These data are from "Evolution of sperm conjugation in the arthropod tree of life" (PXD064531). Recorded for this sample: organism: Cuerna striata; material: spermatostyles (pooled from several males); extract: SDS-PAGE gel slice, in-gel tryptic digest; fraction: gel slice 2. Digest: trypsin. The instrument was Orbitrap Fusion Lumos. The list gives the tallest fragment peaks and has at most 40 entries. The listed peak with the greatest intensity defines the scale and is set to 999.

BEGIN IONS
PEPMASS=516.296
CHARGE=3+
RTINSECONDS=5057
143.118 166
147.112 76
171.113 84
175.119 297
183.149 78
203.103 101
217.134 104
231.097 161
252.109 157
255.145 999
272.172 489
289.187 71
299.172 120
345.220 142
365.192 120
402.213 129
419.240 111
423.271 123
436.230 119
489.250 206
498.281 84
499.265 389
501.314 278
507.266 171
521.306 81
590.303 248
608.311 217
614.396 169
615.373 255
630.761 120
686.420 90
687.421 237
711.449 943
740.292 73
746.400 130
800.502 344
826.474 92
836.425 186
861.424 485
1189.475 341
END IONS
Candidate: GH[Carbamidomethyl]LAATLDPLNIVR - 40% or [Carbamidomethyl]-GHLAATLDPLNIVR - 35% or something unlisted - 25%
Peak assignments, assuming the first: y(1) = 175.119, y(4) = 501.314, y(5) = 614.396, y(6) = 711.449, y(7) = 826.474, b(2) = 252.109, b(3) = 365.192, b(4) = 436.230, b(5) = 507.266, b(6) = 608.311, b(8) = 836.425, b(5)-H2O = 489.250, b(6)-H2O = 590.303